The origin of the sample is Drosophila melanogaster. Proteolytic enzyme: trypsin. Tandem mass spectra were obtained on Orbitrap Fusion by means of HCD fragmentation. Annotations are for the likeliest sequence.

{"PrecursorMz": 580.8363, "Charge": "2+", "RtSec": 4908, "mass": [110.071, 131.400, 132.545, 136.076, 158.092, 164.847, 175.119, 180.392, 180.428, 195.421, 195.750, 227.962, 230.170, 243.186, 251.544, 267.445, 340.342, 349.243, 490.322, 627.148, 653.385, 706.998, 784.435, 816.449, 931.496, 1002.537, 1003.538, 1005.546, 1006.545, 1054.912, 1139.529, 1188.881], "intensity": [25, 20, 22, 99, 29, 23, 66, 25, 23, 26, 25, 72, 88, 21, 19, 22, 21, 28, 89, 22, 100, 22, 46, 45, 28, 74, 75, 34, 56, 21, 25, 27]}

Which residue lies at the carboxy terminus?
R (arginine).

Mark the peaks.
  653.39 b_3
  136.08 immonium Y
  490.32 b_2
  230.17 intact tag
  175.12 y_1
  784.44 y_6
  816.45 b_4
  158.09 y_1-NH3
  349.24 a_1

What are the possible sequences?
[TMT6plex]-FLYYLGR (confidence 95%)

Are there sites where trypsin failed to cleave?
Zero missed sites.